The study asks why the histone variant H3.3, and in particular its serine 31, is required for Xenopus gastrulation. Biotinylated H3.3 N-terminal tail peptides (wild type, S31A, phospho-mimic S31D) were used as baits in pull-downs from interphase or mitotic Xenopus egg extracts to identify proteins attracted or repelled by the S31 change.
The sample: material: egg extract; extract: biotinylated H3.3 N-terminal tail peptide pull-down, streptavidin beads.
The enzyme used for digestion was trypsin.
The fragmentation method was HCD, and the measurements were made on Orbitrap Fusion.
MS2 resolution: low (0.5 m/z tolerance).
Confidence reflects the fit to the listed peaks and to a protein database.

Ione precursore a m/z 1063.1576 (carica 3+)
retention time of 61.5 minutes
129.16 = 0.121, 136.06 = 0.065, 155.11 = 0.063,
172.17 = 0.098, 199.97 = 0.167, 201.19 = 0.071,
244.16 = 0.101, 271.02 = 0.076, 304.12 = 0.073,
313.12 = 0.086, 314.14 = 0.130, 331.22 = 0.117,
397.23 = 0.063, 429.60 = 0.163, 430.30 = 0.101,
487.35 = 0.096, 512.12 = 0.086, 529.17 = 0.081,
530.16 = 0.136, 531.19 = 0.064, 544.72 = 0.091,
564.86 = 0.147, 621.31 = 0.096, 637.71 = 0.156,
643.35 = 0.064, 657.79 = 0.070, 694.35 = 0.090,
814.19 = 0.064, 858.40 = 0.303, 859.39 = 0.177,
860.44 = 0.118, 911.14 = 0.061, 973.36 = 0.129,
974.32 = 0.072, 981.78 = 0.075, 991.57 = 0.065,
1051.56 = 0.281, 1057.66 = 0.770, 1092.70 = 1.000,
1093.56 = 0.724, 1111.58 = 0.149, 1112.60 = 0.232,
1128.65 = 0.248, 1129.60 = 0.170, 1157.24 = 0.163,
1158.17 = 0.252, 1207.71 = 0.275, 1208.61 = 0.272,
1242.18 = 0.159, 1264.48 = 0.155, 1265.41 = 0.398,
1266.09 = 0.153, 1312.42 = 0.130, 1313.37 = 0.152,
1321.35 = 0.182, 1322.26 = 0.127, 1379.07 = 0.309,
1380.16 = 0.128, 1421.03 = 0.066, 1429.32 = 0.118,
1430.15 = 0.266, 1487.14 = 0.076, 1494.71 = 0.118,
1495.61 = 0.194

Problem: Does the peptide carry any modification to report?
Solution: The answer is no.

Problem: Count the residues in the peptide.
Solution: Its length is 27 residues.

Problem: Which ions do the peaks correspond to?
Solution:
304.12: y2 +ER
858.40: y7
429.60: y7 2+
973.36: y8 +D
487.35: y8 2+
544.72: y9 2+ +D
637.71: y10 2+ +W
694.35: y11 2+ +I
1092.70: y18 2+
1157.24: y19 2+ +E
1207.71: y20 2+ +T
1321.35: y22 2+ +LN
1379.07: y23 2+ +D
1429.32: y24 2+ +T
1494.71: y25 2+ +M
199.97: b2 +QA
991.57: y16-H2O 2+
313.12: b3-H2O
314.14: b3-NH3
529.17: b5-H2O
530.16: b5-NH3
1264.48: y21 2+ or b22 2+
531.19: b5-NH3 isotope
859.39: y7 isotope
974.32: y8 isotope

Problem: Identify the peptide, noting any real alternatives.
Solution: QAMTDLNTEPSQNEQIIWDDPTAREER
Conf.: 99%

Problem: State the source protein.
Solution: DNA topoisomerase 2-binding protein 1-A (topbp1-A, Q800K6), residues 1121 to 1147 (other genes whose proteins hold it: 2).

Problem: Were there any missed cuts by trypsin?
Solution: The count is 1, after R24.

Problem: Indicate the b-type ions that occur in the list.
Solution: b2.